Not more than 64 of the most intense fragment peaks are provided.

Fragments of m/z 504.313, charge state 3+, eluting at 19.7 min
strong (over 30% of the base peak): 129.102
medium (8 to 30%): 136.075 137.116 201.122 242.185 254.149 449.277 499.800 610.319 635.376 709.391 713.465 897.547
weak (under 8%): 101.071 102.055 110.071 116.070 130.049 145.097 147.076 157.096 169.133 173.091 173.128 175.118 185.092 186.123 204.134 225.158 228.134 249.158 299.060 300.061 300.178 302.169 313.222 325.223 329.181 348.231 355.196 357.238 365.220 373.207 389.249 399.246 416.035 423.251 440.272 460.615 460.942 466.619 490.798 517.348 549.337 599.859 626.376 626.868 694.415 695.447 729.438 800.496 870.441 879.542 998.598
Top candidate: LKATVTPSPVKGKGK
Estimated probability: 99%
Formula: C68H123N19O19
Intensity explained: 57%
Backbone bonds with an ion: 11 of 14
Neutral mass: 1509.917 Da
Residues whose order the peaks leave open: P9-V10, G12-K13, G14-K15
Peak annotations:
y1-H2O 129.102
y2-H2O 186.123
y2 204.134
b2-NH3 225.158
b2 242.185
int(TVT) 302.169
b3 313.222
int(PVK) 325.223
y7++ 357.238
int(ATVT) 373.207
y4 389.249
y9-H2O++ 440.272
y9++ 449.277
y14+++ 466.619
y10-H2O++ 490.798
y10++ 499.800
y5 517.348
y11++ 549.337
y12++ 599.859
y13-H2O++ 626.376
y13-NH3++ 626.868
y13++ 635.376
b7-NH3 694.415
y7 713.465
y8 800.496
y9-H2O 879.542
y9 897.547
y10 998.598

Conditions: Sample origin: Homo sapiens. The sample: material: cell lysate; method: SILAC, Q Exactive; silac pair: MCF-10A vs MCF-7. The enzyme used for digestion was trypsin. The fragmentation method was HCD.